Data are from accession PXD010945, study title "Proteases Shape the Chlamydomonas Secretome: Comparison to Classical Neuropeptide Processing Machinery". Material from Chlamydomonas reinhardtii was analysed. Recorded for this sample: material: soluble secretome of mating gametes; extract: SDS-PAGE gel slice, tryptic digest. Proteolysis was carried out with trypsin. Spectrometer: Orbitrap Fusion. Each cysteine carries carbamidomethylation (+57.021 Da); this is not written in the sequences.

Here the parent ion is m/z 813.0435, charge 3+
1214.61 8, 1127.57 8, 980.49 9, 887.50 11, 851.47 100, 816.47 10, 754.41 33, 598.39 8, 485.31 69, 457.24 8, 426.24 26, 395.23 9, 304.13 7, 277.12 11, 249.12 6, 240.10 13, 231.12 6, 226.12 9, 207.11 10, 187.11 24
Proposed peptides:
* SVEAFTTDEGWSFEPPSIFYK	0.90
Modified residues: none | Formula: C115H157N23O36 | Intensity explained: 63% | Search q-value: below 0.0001 | Species: Chlamydomonas reinhardtii | Measured neutral mass: 2436.109 Da | Residues whose order the peaks leave open: S1-V2, E3-W11, P16-I18, F19-K21
What each peak is: [(187.11, "b2"), (249.12, "int(FT)"), (277.12, "int(FE)"), (395.23, "int(PPSI)"), (426.24, "y7²⁺"), (457.24, "y3"), (754.41, "y6"), (851.47, "y7"), (980.49, "y8"), (1127.57, "y9"), (1214.61, "y10")]